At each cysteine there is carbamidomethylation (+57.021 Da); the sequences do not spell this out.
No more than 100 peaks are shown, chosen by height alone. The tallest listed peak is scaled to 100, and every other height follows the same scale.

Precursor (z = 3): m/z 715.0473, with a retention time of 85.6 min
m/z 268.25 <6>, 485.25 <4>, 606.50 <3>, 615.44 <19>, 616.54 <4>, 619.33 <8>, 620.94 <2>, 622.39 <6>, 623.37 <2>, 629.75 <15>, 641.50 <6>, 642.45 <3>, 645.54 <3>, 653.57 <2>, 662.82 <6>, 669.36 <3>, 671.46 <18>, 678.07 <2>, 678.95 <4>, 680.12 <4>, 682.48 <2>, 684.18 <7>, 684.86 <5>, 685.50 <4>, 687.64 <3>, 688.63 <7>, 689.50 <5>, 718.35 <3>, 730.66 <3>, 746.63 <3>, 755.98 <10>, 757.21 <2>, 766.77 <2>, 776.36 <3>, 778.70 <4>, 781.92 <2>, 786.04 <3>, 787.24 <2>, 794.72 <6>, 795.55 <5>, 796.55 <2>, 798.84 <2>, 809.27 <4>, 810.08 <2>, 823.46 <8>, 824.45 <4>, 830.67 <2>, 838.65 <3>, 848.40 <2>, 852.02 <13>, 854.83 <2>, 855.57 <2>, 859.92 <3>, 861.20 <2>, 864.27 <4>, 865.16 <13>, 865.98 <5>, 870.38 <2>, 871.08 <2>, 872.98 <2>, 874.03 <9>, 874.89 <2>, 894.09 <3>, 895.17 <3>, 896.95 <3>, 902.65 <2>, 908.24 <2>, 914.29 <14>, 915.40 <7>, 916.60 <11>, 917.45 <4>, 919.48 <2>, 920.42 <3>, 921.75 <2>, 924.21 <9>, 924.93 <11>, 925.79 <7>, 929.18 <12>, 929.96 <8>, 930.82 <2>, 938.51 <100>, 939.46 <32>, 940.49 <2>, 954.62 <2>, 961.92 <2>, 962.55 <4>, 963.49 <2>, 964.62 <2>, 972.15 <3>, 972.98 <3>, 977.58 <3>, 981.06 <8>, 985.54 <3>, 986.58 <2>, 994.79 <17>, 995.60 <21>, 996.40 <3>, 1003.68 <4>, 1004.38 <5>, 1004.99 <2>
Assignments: y2 +LK[Label:13C(6)15N(2)] 268.25, y8 1003.68, y10++ +II 615.44, y12++ +R[Label:13C(6)15N(4)]D 755.98, b8 914.29, b15++ 874.03, b16++ +E 938.51, b17++ +L 994.79, b15-H2O++ 865.16, b8 13C 915.40
Rank 1: ATDETDR[Label:13C(6)15N(4)]DIIR[Label:13C(6)15N(4)]EPLTELK[Label:13C(6)15N(2)], 99%
Modified residues: a heavy SILAC label on R7, a heavy SILAC label on R11 and a heavy SILAC label on K18
Elemental formula: C71[13C]18H151N15[15N]10O34
Calculated monoisotopic mass: 2142.1163 Da
Precursor mass error: +1.8 ppm
Share of listed intensity explained: 32%
Cleavages seen: 6 of 17
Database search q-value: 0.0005
Order not shown by the fragments: A1-D6, R7-D8, R11-T15

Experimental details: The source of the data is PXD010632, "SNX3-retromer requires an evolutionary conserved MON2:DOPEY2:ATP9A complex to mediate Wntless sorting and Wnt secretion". This one is from Homo sapiens. Conditions of this sample: strain: RPE-1; material: cell lysate; extract: GFP nanotrap immunoprecipitation; silac channels: GFP (light), GFP-SNX3 (medium), GFP-SNX12 (heavy). Cleavage enzyme: trypsin. MS2 spectra: CID, acquired on LTQ Orbitrap Velos. MS2 resolution: low (0.5 m/z tolerance).